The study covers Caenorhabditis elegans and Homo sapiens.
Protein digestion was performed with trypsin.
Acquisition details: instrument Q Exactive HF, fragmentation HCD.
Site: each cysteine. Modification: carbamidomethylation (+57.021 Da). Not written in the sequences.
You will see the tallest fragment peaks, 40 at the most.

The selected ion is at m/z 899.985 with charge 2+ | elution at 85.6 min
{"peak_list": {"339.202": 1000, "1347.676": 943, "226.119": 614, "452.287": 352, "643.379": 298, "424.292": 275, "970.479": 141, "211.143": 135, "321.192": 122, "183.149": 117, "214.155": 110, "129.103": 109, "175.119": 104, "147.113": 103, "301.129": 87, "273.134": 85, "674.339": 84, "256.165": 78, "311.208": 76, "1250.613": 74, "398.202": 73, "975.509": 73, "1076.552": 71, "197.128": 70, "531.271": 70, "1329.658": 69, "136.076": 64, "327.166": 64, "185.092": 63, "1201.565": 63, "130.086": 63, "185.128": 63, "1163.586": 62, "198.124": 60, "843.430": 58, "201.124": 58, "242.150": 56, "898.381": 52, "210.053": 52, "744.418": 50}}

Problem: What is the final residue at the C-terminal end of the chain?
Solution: K = lysine.

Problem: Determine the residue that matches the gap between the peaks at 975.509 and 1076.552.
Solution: The gap amounts to 101.043; the matching residue is threonine (T) at residue mass 101.048.

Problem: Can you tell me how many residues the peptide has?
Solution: 18 amino acid residues.

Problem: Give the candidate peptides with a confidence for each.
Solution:
  LPQIPSSTGSSTPTQAVK (prob. 0.99)

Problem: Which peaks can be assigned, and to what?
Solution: 129.10 y1-H2O; 130.09 y1-NH3; 147.11 y1; 183.15 a2; 185.09 int. PS; 198.12 int. PQ-CO; 211.14 b2; 214.16 int. QI-CO; 226.12 int. PQ; 242.15 int. QI; 311.21 a3; 321.19 b3-H2O; 327.17 int. PTQ; 339.20 b3; 398.20 int. PTQA; 424.29 a4; 452.29 b4; 643.38 y6; 674.34 y14²⁺; 744.42 y7; 843.43 y17²⁺; 975.51 y10; 1076.55 y11; 1163.59 y12; 1250.61 y13; 1329.66 y14-H2O; 1347.68 y14

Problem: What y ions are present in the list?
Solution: y1, y6, y7, y10, y11, y12, y13, y14 and y17.